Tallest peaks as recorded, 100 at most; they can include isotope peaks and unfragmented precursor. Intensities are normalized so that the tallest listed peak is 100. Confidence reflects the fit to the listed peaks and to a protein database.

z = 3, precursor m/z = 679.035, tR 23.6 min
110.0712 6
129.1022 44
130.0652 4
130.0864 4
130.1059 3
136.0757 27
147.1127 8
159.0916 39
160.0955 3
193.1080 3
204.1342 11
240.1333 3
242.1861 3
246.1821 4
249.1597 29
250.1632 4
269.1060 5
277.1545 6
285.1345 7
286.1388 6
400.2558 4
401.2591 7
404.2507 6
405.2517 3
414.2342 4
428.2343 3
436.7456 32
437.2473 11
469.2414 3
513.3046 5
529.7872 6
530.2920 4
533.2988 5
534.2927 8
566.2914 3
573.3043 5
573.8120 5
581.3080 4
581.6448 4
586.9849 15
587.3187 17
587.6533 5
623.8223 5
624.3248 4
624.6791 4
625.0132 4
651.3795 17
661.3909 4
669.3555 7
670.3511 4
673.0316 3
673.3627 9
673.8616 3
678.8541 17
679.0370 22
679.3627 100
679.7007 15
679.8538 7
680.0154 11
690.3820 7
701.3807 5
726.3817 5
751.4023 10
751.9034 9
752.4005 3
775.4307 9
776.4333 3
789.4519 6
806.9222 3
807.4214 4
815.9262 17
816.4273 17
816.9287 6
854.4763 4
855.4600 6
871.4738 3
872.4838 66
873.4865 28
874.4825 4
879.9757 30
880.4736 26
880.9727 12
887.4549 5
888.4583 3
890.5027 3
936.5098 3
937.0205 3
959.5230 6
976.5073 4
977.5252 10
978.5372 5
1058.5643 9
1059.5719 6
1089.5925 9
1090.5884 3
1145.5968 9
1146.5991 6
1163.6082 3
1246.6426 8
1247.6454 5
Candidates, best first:
1. YLKEGVVTSWPNKESLGK: 99%
Modifications: none | Molecular formula: C93H147N23O28 | Intensity explained: 73% | From protein: Chaperone protein HtpG (htpG, B2UP42) | Protein positions: 368-385 | Protein's organism: Akkermansia muciniphila
Peak assignments:
ion	m/z
y1-H2O	129.1022
y1-NH3	130.0864
y1-H2O 13C	130.1059
imm Y	136.0757
y1	147.1127
imm W	159.0916
imm W 13C	160.0955
y2	204.1342
int LK	242.1861
a2	249.1597
a2 13C	250.1632
b2	277.1545
int EGV	286.1388
y4	404.2507
y4 13C	405.2517
int KEGV	414.2342
y8-NH3++	428.2343
y8++	436.7456
y8++ 13C	437.2473
int PNKE	469.2414
y9++	529.7872
y9++ 13C	530.2920
y5	533.2988
b4	534.2927
y10++	573.3043
y16+++	586.9849
y16+++ 13C	587.3187
y16+++ 13C2	587.6533
y11++	623.8223
y11++ 13C	624.3248
y17+++	624.6791
y17+++ 13C	625.0132
y6	661.3909
int PNKESL	669.3555
precursor-H2O+++	673.0316
y12++	673.3627
y12++ 13C	673.8616
precursor+++	679.0370
b6	690.3820
y14++	751.4023
y14++ 13C	751.9034
y14++ 13C2	752.4005
y7	775.4307
y7 13C	776.4333
b7	789.4519
y15-H2O++	806.9222
b14-H2O++	807.4214
y15++	815.9262
y15++ 13C	816.4273
y15++ 13C2	816.9287
y8-H2O	854.4763
y8-NH3	855.4600
y8	872.4838
y8 13C	873.4865
y8 13C2	874.4825
y16++	879.9757
y16++ 13C	880.4736
y16++ 13C2	880.9727
b8	890.5027
y17++	936.5098
b9-H2O	959.5230
b9	977.5252
b9 13C	978.5372
y9	1058.5643
y9 13C	1059.5719
y10	1145.5968
y10 13C	1146.5991
b10	1163.6082
y11	1246.6426
y11 13C	1247.6454

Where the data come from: Species sampled: Akkermansia muciniphila ATCC BAA-835. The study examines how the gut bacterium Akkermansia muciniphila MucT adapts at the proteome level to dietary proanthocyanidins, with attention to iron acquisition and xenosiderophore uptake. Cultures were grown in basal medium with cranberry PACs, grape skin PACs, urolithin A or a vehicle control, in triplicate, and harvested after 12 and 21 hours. The peptides result from digestion with trypsin. Precursors were fragmented using HCD; instrument: Orbitrap Exploris 480.